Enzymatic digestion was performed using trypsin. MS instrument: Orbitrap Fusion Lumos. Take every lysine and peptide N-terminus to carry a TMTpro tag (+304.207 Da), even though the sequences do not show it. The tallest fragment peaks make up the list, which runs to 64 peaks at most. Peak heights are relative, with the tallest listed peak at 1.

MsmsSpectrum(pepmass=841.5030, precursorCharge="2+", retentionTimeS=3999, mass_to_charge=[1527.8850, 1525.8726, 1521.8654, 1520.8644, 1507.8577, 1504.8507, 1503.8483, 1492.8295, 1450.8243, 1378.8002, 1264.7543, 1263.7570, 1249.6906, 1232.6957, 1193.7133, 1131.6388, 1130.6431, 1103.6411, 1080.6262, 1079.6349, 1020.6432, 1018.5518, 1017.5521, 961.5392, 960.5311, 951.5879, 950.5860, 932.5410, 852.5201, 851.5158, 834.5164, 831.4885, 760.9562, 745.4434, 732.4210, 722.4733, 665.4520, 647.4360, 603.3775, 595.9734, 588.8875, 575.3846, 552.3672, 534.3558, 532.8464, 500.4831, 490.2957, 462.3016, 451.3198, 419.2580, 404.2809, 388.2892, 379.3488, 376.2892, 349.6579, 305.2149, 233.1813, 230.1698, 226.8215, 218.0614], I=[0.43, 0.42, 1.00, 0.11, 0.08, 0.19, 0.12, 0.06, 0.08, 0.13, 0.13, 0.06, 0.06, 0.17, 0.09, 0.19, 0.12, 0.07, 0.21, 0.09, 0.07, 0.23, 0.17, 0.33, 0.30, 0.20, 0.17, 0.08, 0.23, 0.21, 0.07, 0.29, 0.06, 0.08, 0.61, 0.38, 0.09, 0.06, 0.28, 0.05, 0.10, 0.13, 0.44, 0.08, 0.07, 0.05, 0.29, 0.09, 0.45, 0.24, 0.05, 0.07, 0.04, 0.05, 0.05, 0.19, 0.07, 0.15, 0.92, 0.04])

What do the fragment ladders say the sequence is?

Precursor: m/z 841.5030; charge: 2+; neutral mass: 1680.991 Da.

From the C-terminus, the y series, with water plus one proton (19.018) as its origin:
y1 451.3198: +432.3020 = K(+304.21)
y2 552.3672: +101.0474 = T
y3 665.4520: +113.0848 = L/I
y4 722.4733: +57.0213 = G
y5 851.5158: +129.0425 = E
y6 950.5860: +99.0702 = V
y7 1079.6349: +129.0489 = E
y9 1263.7570: +184.1221 = a gap consistent with A + L/I
End of the y ladder to MH+: 418.24 = N with the terminal +304.21

b ladder, read from the N-terminal end, beginning with a proton (1.007):
b1 419.2580: +418.2507 = N with the terminal +304.21
b2 490.2957: +71.0377 = A
b3 603.3775: +113.0818 = L/I
b4 732.4210: +129.0435 = E
b5 831.4885: +99.0675 = V
b6 960.5311: +129.0426 = E
b7 1017.5521: +57.0210 = G
b8 1130.6431: +113.0910 = L/I
Taking water and the last b ion from MH+ leaves 533.35 = a gap consistent with K(+304.21) + T

The peptide comes out as NALEVEGLTK, calculated mass 1680.991 Da. The masses do not tell L from I, so that choice is not read from the ladders.

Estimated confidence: 0.99
Fragment annotation:
* 732.4210 = b4
* 451.3198 = y1
* 552.3672 = y2
* 722.4733 = y4
* 961.5392 = b6 13C
* 960.5311 = b6
* 831.4885 = b5
* 490.2957 = b2
* 603.3775 = b3
* 419.2580 = b1
* 852.5201 = y5 13C
* 851.5158 = y5
* 951.5879 = y6 13C
* 305.2149 = whole tag
* 950.5860 = y6
* 1017.5521 = b7
* 575.3846 = a3
* 1130.6431 = b8
* 665.4520 = y3
* 462.3016 = a2
* 1079.6349 = y7
* 534.3558 = y2-18
* 932.5410 = a6
* 1263.7570 = y9
* 647.4360 = y3-18